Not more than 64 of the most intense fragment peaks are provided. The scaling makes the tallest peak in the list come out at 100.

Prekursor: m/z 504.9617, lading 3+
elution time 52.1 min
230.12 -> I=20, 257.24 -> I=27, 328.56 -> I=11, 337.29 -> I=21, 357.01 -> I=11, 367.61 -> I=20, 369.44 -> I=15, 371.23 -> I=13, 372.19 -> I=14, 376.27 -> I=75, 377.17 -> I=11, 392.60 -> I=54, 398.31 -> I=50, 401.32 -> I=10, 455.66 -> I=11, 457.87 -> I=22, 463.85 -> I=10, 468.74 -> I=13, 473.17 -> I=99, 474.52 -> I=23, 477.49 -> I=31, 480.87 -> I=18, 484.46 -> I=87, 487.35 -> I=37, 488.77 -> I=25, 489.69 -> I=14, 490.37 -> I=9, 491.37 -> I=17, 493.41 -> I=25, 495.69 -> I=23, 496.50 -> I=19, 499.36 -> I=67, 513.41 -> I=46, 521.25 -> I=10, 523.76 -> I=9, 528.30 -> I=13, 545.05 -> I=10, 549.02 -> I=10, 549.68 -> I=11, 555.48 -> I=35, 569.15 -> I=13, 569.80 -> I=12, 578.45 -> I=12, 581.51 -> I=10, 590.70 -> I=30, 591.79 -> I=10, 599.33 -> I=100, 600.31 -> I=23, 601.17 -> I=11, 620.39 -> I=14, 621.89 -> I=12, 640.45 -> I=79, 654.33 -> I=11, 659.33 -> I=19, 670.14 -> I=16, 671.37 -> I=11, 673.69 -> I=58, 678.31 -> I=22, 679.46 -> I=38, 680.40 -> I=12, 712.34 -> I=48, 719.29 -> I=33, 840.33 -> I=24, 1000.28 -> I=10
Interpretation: [TMT6plex]-GLGAAIQC[Carbamidomethyl]HK[TMT6plex]
Match confidence: 0.99
Competing matches: n/a
Share of listed intensity explained: 30%
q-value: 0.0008
Protein: Bromodomain and PHD finger-containing protein 3 (BRPF3, Q9ULD4)
Position in protein: 332-341
Taxon: Homo sapiens
Observed mass: 1511.863 Da
Peak identities:
337.29 y(3)^2+
357.01 b(6)^2+
372.19 a(2) or y(8)^3+
376.27 y(1)
377.17 y(1) isotope
401.32 y(4)^2+
457.87 y(5)^2+
493.41 y(6)^2+
499.36 p-18^3+
513.41 y(2)
528.30 b(4)
599.33 b(5)
600.31 b(5) isotope
712.34 b(6)
840.33 b(7)

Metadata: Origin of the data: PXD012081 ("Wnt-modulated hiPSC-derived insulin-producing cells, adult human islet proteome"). Species of origin: Homo sapiens. Cleaved with trypsin. Spectra were recorded on Orbitrap Fusion using CID fragmentation. Fragment tolerance: 0.5 m/z.